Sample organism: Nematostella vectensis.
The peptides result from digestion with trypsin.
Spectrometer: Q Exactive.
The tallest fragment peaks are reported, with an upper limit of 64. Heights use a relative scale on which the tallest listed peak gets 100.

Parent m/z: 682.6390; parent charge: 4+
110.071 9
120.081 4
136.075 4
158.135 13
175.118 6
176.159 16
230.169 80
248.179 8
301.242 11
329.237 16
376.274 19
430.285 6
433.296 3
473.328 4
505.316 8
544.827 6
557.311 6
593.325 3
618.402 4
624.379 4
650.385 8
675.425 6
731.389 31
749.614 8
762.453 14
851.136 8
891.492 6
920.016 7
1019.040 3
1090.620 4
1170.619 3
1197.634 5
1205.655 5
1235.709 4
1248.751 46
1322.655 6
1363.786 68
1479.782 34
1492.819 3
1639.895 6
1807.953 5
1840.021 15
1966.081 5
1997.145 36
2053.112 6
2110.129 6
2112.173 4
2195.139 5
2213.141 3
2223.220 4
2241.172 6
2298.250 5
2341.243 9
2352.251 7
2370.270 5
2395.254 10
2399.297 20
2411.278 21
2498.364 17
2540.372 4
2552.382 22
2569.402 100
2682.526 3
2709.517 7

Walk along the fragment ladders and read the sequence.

For the precursor at m/z 682.6390 in charge state 4+, the neutral mass is 2726.527 Da.

With water plus a proton (19.018) as the starting point, the y ladder from the C-terminus reads:
y1 376.274: +357.256 = K(+229.16)
y2 505.316: +129.042 = E
y3 618.402: +113.086 = L/I
y4 675.425: +57.023 = G
y5 762.453: +87.028 = S
y6 891.492: +129.039 = E
y7 1248.751: +357.259 = K(+229.16)
y8 1363.786: +115.035 = D
y9 1492.819: +129.033 = E
y10 1639.895: +147.076 = F
y11 1997.145: +357.250 = K(+229.16)
y12 2112.173: +115.028 = D
y13 2298.250: +186.077 = W
y14 2399.297: +101.047 = T
End of the y ladder to MH+: 328.24 = V with the terminal +229.16

b ladder as read from the N-terminus, with a proton (1.007) as the base:
b1 329.237: +328.230 = V with the terminal +229.16
b2 430.285: +101.048 = T
b4 731.389: +301.104 = a gap that could be D + W
b6 1235.709: +504.320 = a gap that could be F + K(+229.16)
b8 1479.782: +244.073 = a gap that could be D + E, or M(+15.99) + P
b10 1966.081: +486.299 = a gap that could be E + K(+229.16)
b11 2053.112: +87.031 = S
b12 2110.129: +57.017 = G
b13 2223.220: +113.091 = L/I
b14 2352.251: +129.031 = E
MH+ minus water minus the last b ion: 357.27 = K(+229.16)

The matching sequence is [+229.1629]-VTWDK[+229.1629]FEDK[+229.1629]ESGIEK[+229.1629], which has a calculated mass of 2726.530 Da. The mass differences alone cannot distinguish L from I.

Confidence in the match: near certain
Explained peaks: Imm-F at 120.08, cleaved tag at 230.17, a1 at 301.24, b1 at 329.24, y1 at 376.27, b2 at 430.29, y2 at 505.32, b5++ at 544.83, y3 at 618.40, y4 at 675.43, b4 at 731.39, y5 at 762.45, y6 at 891.49, b6 at 1235.71, y7 at 1248.75, y8 at 1363.79, b8 at 1479.78, y9 at 1492.82, y10 at 1639.90, b10 at 1966.08, y11 at 1997.15, b11 at 2053.11, b12 at 2110.13, y12 at 2112.17, b13 at 2223.22, y13 at 2298.25, b14 at 2352.25, y14 at 2399.30